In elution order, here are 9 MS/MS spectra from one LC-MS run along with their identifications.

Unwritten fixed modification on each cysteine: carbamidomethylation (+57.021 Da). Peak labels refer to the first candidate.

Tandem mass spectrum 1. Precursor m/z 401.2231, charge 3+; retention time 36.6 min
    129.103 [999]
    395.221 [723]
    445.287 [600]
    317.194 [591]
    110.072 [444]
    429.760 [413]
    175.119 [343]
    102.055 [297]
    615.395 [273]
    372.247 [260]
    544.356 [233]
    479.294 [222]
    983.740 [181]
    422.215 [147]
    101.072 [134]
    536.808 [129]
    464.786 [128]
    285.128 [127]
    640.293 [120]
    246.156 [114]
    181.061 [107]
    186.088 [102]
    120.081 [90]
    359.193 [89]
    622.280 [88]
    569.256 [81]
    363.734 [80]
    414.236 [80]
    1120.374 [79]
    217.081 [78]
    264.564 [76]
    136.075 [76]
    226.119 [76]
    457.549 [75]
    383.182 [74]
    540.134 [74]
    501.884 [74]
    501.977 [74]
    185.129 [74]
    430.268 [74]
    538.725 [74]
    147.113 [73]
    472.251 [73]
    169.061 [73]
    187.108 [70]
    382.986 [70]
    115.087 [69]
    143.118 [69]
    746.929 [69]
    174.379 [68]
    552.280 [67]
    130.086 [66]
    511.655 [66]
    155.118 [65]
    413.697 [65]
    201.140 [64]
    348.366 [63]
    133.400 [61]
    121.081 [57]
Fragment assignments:
175.12 y1 +R
246.16 y2 +A
317.19 y3 +A
445.29 y4 +K
544.36 y5 +V
615.40 y6 +A
372.25 y7(2+) +K
429.76 y8(2+) +D
479.29 y9(2+) +V
536.81 y10(2+) +D
363.73 y7-NH3(2+)
569.26 b5-H2O
285.13 b5-H2O(2+)
640.29 b6-H2O
102.06 a1
217.08 a2
395.22 precursor-H2O(3+)
414.24 int(VDKA)
Proposed peptides:
#1 EDVDKAVKAAR: 99%
Molecular formula: C50H88N16O18; Monoisotopic mass: 1200.6463 Da; Explained intensity: 51%; Cleavages seen: 10 of 10

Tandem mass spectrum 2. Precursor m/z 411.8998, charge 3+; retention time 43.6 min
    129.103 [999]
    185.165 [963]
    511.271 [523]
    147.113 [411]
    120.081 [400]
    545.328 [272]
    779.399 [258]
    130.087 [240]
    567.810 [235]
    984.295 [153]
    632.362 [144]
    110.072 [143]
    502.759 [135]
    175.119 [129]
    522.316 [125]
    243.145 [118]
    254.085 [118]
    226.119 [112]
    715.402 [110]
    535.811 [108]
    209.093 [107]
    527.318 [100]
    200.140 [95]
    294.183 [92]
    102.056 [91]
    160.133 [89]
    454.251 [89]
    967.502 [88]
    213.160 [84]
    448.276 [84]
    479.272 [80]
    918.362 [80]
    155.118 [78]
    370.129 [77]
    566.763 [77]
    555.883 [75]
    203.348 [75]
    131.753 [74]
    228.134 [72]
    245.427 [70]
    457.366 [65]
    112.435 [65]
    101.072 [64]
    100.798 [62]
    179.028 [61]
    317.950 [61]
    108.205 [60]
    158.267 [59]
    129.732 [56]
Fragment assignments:
147.11 y1 +K
448.28 y4 +TSL
545.33 y5 +P
632.36 y6 +S
779.40 y7 +M(+15.99)
454.25 y8(2+) +K
511.27 y9(2+) +N
567.81 y10(2+) +I
213.16 b2 +VI
129.10 y1-H2O
130.09 y1-NH3
527.32 y5-H2O
715.40 y7-CH4SO
479.27 y9-CH4SO(2+)
502.76 y9-NH3(2+)
535.81 y10-CH4SO(2+)
185.17 a2
200.14 int(IN-CO)
228.13 int(IN)
243.15 int(NK)
Proposed peptides:
#1 VINKM(+15.99)SPTSLK: 99%
Molecular formula: C53H96N14O17S; Monoisotopic mass: 1232.6799 Da; Explained intensity: 65%; Cleavages seen: 8 of 10; From protein: 3-hydroxyisobutyryl-CoA hydrolase, mitochondrial (HIBCH, Q6NVY1); Protein's organism: Homo sapiens

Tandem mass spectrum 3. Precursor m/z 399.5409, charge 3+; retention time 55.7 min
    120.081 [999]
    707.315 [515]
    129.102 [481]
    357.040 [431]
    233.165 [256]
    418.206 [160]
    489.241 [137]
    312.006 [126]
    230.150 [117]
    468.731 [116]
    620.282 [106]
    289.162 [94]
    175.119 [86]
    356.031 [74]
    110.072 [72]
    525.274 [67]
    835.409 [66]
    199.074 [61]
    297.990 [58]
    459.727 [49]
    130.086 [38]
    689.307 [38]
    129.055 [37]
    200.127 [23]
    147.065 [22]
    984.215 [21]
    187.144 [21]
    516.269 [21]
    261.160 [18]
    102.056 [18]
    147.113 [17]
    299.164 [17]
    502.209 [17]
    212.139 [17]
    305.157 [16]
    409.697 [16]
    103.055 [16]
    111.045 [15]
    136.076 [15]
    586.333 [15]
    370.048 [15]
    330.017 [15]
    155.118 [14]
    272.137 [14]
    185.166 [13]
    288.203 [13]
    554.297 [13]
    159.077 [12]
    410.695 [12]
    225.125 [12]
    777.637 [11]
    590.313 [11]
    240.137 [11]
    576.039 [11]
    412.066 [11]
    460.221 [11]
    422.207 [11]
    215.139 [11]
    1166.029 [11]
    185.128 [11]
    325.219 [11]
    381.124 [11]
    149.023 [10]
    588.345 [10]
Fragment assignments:
175.12 y1 +R
289.16 y2 +N
418.21 y3 +E
489.24 y4 +A
620.28 y5 +M
707.32 y6 +S
835.41 y7 +K
468.73 y8(2+) +T
525.27 y9(2+) +L
261.16 b2 +FL
272.14 y2-NH3
689.31 y6-H2O
409.70 y7-NH3(2+)
459.73 y8-H2O(2+)
460.22 y8-NH3(2+)
516.27 y9-H2O(2+)
233.17 a2
187.14 int(LT-CO)
212.14 int(TK-H2O)
215.14 int(LT)
230.15 int(TK)
102.06 imm. E
120.08 imm. F
Proposed peptides:
#1 FLTKSMAENR: 99%
Molecular formula: C51H85N15O16S; Monoisotopic mass: 1195.6019 Da; Explained intensity: 62%; Cleavages seen: 9 of 9; From protein: Thiol S-methyltransferase TMT1B (TMT1B, Q6UX53); Protein's organism: Homo sapiens

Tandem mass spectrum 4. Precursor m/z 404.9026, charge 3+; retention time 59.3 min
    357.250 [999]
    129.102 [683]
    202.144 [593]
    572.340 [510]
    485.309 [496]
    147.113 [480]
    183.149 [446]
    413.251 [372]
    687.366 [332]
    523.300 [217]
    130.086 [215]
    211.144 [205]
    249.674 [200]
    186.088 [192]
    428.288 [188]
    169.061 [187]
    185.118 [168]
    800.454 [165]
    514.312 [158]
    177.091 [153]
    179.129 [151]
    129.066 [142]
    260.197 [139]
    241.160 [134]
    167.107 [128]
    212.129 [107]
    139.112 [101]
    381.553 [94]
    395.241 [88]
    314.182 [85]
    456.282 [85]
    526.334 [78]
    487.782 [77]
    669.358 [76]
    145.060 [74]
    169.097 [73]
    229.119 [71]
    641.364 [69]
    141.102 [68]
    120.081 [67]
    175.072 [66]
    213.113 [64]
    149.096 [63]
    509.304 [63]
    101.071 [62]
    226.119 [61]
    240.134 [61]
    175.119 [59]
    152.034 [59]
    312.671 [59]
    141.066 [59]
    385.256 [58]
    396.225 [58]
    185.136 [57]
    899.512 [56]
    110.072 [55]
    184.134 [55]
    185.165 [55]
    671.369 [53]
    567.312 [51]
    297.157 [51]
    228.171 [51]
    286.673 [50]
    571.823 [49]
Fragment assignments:
147.11 y1 +K
260.20 y2 +I
357.25 y3 +P
179.13 y3(2+)
428.29 y4 +A
485.31 y5 +G
572.34 y6 +S
286.67 y6(2+)
687.37 y7 +D
800.45 y8 +L
899.51 y9 +V
514.31 y10(2+) +K
186.09 b2 +GQ
314.18 b3 +K
413.25 b4 +V
526.33 b5 +L
641.36 b6 +D
129.10 y1-H2O
130.09 y1-NH3
669.36 y7-H2O
169.06 b2-NH3
297.16 b3-NH3
395.24 b4-H2O
396.23 b4-NH3
509.30 b5-NH3
312.67 b6-NH3(2+)
385.26 a4
129.07 int(GA)
141.10 int(AP-CO)
145.06 int(SG)
169.10 int(AP)
183.15 int(PI-CO)
211.14 int(PI)
226.12 int(GAP)
228.17 int(KV)
229.12 int(LD)
456.28 int(KVLD)
101.07 imm. Q
Proposed peptides:
#1 GQKVLDSGAPIK: 99%
Molecular formula: C53H93N15O17; Monoisotopic mass: 1211.6874 Da; Explained intensity: 72%; Cleavages seen: 10 of 11; From protein: ATP synthase F(1) complex subunit beta, mitochondrial (ATP5F1B, P06576); Protein's organism: Homo sapiens

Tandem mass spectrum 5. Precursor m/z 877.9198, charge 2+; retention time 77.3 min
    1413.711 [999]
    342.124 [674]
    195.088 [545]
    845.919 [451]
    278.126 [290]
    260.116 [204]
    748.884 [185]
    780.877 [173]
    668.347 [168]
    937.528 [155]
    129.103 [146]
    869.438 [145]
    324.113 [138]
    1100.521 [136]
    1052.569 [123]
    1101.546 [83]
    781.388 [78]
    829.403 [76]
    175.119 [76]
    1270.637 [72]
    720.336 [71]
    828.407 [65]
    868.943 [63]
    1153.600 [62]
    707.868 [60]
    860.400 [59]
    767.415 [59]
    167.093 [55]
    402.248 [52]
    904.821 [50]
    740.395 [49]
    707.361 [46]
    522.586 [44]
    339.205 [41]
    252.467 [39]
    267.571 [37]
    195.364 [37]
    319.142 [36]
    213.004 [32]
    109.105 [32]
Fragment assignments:
175.12 y1 +R
402.25 y3 +VQ
668.35 y5 +HE
767.42 y6 +V
937.53 y8 +AV
1153.60 y10 +TD
1413.71 y12 +PY
707.36 y12(2+)
780.88 y13(2+) +M(+15.99)
195.09 b2 +GH
342.12 b3 +M(+15.99)
748.88 y13-CH4SO(2+)
278.13 b3-CH4SO
324.11 b3-H2O
167.09 a2
845.92 precursor-CH4SO(2+)
707.87 y12(2+)+i
Proposed peptides:
#1 GHM(+15.99)PYTDAVVHEVQR: 99%
Molecular formula: C75H115N23O24S; Monoisotopic mass: 1753.8206 Da; Explained intensity: 71%; Cleavages seen: 8 of 14; From protein: Cytochrome P450 2C19 (CYP2C19, P33261); Protein's organism: Homo sapiens

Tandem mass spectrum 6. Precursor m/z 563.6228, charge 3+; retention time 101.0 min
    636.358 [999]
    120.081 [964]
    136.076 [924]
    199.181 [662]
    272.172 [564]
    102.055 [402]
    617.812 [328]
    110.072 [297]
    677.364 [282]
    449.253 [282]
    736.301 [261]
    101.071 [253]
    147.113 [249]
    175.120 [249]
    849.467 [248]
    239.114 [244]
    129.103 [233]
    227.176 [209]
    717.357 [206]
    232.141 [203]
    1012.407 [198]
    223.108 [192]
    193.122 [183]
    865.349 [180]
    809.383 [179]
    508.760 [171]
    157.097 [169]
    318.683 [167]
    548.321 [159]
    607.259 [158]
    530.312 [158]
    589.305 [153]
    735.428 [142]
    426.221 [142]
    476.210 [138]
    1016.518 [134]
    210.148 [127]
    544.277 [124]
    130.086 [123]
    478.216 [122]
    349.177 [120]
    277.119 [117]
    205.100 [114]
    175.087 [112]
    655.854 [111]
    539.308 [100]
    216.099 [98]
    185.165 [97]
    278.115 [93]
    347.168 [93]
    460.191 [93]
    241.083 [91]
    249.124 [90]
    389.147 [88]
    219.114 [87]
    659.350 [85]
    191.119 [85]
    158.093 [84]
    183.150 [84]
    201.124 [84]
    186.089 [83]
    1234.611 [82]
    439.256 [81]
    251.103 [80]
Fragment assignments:
175.12 y1 +R
426.22 y3 +HN
539.31 y4 +L
636.36 y5 +P
318.68 y5(2+)
735.43 y6 +V
849.47 y7 +N
655.85 y11(2+)
251.10 b2 +YS
158.09 y1-NH3
205.10 y3-NH3(2+)
223.11 a2
101.07 imm. Q
110.07 imm. H
136.08 imm. Y
Proposed peptides:
#1 YSQYNALNVPLHNR: 99%
Molecular formula: C75H113N23O22; Monoisotopic mass: 1687.8431 Da; Explained intensity: 31%; Cleavages seen: 8 of 13; From protein: Protein phosphatase 1 regulatory subunit 21 (PPP1R21, Q6ZMI0); Protein's organism: Homo sapiens

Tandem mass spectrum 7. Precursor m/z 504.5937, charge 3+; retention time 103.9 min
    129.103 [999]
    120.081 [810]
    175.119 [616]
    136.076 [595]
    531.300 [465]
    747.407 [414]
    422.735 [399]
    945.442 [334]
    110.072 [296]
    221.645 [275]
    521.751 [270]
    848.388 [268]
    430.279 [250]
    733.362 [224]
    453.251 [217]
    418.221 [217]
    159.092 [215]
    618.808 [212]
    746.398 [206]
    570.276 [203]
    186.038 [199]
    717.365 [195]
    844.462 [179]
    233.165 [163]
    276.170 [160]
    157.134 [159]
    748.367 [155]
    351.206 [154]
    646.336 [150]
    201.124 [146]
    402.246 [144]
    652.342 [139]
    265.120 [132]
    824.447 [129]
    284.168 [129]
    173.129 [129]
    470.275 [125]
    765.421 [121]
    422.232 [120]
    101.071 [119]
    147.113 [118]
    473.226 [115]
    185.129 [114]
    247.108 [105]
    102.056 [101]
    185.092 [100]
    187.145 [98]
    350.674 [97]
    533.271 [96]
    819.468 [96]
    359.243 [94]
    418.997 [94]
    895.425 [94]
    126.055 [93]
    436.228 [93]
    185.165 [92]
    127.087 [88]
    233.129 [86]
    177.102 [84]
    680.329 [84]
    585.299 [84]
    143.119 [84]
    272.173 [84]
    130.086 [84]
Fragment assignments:
175.12 y1 +R
418.22 y3 +GW
531.30 y4 +I
646.34 y5 +D
733.36 y6 +S
848.39 y7 +N(+0.98)
945.44 y8 +P
473.23 y8(2+)
521.75 y9(2+) +P
570.28 y10(2+) +P
618.81 y11(2+) +P
276.17 b2 +FK
470.28 b4 +PP
284.17 b5(2+) +P
453.25 b4-NH3
120.08 imm. F
159.09 imm. W
Proposed peptides:
#1 FKPPPPN(+0.98)SDIGWR: 99%
Molecular formula: C71H102N18O19; Monoisotopic mass: 1510.7569 Da; Explained intensity: 37%; Cleavages seen: 10 of 12; From protein: Glutamate--cysteine ligase catalytic subunit (GCLC, P48506); Protein's organism: Homo sapiens

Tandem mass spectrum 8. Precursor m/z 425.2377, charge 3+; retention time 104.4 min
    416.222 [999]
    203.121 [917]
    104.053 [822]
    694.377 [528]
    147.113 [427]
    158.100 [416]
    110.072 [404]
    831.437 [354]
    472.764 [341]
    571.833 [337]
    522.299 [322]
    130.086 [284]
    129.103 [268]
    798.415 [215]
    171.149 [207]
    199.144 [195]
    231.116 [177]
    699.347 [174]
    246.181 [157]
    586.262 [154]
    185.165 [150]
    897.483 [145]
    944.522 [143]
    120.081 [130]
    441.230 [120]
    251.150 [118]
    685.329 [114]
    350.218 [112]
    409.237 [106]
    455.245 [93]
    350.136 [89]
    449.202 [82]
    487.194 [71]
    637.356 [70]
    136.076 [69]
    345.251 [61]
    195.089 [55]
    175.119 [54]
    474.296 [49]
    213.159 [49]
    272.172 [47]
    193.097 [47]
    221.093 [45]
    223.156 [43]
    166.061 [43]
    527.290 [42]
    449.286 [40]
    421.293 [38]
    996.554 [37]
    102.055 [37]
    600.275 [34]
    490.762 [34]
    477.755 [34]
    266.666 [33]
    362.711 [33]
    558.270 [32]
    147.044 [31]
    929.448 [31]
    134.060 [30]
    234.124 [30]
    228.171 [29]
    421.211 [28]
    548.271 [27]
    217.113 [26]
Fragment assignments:
147.11 y1 +K
246.18 y2 +V
345.25 y3 +V
474.30 y4 +E
694.38 y6 +GY
831.44 y7 +H
416.22 y7(2+)
944.52 y8 +L
472.76 y8(2+)
522.30 y9(2+) +V
571.83 y10(2+) +V
231.12 b2 +MV
637.36 b6
929.45 b8 +YE
129.10 y1-H2O
130.09 y1-NH3
228.17 y2-H2O
203.12 a2
171.15 int(VV-CO)
185.17 int(VL-CO)
193.10 int(GY-CO)
195.09 int(HG)
199.14 int(VV)
213.16 int(VL)
221.09 int(GY)
223.16 int(LH-CO)
251.15 int(LH)
350.14 int(GYE)
350.22 int(VLH)
449.20 int(GYEV)
449.29 int(VVLH)
487.19 int(HGYE)
102.06 imm. E
104.05 imm. M
110.07 imm. H
136.08 imm. Y
Proposed peptides:
#1 MVVLHGYEVVK: 99%
Molecular formula: C59H96N14O15S; Monoisotopic mass: 1272.6900 Da; Explained intensity: 78%; Cleavages seen: 10 of 10; From protein: Cytochrome P450 2C19 (CYP2C19, P33261); Protein's organism: Homo sapiens

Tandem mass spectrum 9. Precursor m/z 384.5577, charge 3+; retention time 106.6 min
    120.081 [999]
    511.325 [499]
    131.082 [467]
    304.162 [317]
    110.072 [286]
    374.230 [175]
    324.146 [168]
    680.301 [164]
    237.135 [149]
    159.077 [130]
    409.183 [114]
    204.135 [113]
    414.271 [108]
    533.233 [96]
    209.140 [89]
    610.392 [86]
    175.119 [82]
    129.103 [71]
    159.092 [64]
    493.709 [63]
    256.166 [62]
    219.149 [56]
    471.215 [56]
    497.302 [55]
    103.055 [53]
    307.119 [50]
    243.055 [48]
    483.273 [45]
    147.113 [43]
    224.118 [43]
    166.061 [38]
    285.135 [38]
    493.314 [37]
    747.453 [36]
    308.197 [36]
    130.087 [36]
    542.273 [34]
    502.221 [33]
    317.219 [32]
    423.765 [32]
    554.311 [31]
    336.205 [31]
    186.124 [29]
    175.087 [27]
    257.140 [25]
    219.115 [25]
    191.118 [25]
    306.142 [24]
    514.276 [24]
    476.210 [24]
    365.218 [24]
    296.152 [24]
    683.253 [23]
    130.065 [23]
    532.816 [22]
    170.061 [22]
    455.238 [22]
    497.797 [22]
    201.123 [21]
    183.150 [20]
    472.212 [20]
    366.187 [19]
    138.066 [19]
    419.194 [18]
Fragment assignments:
147.11 y1 +K
204.14 y2 +G
317.22 y3 +L
414.27 y4 +P
511.33 y5 +P
256.17 y5(2+)
610.39 y6 +V
747.45 y7 +H
374.23 y7(2+)
423.77 y8(2+) +V
497.30 y9(2+) +F
532.82 y10(2+) +A
159.08 b2 +SA
306.14 b3 +F
542.27 b5 +VH
129.10 y1-H2O
130.09 y1-NH3
186.12 y2-H2O
131.08 a2
514.28 a5
191.12 int(AF-CO)
209.14 int(VH-CO)
219.12 int(AF)
237.14 int(VH)
308.20 int(PPL)
336.21 int(VHV)
365.22 int(PPLG)
455.24 int(AFVH)
483.27 int(FVHV)
110.07 imm. H
120.08 imm. F
Proposed peptides:
#1 SAFVHVPPLGK: 99%
Molecular formula: C55H86N14O13; Monoisotopic mass: 1150.6499 Da; Explained intensity: 67%; Cleavages seen: 10 of 10; From protein: Pyroglutamyl-peptidase 1 (PGPEP1, Q9NXJ5); Protein's organism: Homo sapiens

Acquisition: organism=Homo sapiens. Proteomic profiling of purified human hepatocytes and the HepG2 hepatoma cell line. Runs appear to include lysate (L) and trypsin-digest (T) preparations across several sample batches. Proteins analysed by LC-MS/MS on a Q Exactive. Sample details: method: Q Exactive, LC-MS/MS. Protease: trypsin. Fragmentation = HCD.